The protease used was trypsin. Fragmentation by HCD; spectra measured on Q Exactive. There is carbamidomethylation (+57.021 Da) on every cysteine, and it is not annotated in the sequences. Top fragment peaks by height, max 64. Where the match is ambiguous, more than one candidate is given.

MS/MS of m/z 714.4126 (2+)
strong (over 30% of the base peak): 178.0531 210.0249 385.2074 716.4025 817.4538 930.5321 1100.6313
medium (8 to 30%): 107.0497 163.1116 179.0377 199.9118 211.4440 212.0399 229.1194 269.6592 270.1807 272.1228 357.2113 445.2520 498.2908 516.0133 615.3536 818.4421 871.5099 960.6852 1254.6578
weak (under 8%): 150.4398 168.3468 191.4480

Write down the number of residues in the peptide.
Residue count: 15.

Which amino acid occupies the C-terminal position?
Residue: arginine (R).

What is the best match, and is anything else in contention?
IDVGILTTGLGAAAR
Match probability: 99%
Close rivals: nothing close

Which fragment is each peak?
{"b2": 229.1194, "int(VGI)": 270.1807, "int(DVG)": 272.1228, "a4": 357.2113, "b4": 385.2074, "y5": 445.2520, "b5": 498.2908, "y7": 615.3536, "y8": 716.4025, "y9": 817.4538, "y10": 930.5321, "y12": 1100.6313}